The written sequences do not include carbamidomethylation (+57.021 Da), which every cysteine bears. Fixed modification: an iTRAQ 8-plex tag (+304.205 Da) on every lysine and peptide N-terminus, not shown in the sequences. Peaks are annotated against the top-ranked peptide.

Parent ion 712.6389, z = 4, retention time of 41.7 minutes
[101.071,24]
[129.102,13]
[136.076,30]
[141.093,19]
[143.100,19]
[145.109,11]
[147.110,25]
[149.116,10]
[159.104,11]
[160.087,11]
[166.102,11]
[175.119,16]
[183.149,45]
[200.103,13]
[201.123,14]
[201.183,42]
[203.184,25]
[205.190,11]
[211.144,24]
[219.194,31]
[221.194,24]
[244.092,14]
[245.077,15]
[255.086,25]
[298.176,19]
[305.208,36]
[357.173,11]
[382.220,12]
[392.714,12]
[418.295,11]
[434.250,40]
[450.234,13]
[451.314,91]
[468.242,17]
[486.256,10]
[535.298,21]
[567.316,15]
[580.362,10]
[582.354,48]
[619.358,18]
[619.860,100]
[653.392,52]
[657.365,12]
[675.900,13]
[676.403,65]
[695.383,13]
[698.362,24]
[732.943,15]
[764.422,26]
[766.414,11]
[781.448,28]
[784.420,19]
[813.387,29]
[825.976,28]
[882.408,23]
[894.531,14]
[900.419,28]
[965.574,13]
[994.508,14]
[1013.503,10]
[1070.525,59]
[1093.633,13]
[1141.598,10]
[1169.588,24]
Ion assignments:
| m/z | ion |
|---|---|
| 451.314 | y1 |
| 582.354 | y2 |
| 653.392 | y3 |
| 781.448 | y4 |
| 894.531 | y5 |
| 965.574 | y6 |
| 1093.633 | y7 |
| 434.250 | b1 |
| 535.298 | b2 |
| 698.362 | b3 |
| 813.387 | b4 |
| 900.419 | b5 |
| 1013.503 | b6 |
| 1070.525 | b7 |
| 1169.588 | b8 |
| 764.422 | y4-NH3 |
| 882.408 | b5-H2O |
| 1141.598 | a8 |
| 298.176 | internal-PIS |
| 101.071 | Imm-Q |
| 136.076 | Imm-Y |
| 305.208 | whole tag |
Call: ETYN[+0.9840]SLGVPISSTVQAIQAMK with an M+1 precursor
ID confidence: strong, 90%
Modified residues: deamidation on N4
Calculated mass: 2845.5357 Da
Cleavages seen: 15 of 20
Protein match: Allophycocyanin beta subunit (apcB, B0JRU8)
Species: Microcystis aeruginosa

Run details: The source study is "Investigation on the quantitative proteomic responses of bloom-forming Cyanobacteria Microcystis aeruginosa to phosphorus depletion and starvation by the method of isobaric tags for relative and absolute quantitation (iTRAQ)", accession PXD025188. Sample from Microcystis aeruginosa. Sample conditions: strain: FACHB-905; material: cells; medium: BG-11 with varied phosphorus; time: 7 days; mixed conditions: phosphorus 5.4 mg/L (2 replicates), 0.054 mg/L (3 replicates), 0 mg/L (3 replicates); fraction: SCX fraction 6. Cleaved with trypsin. Instrument and fragmentation method: Q Exactive HF, HCD.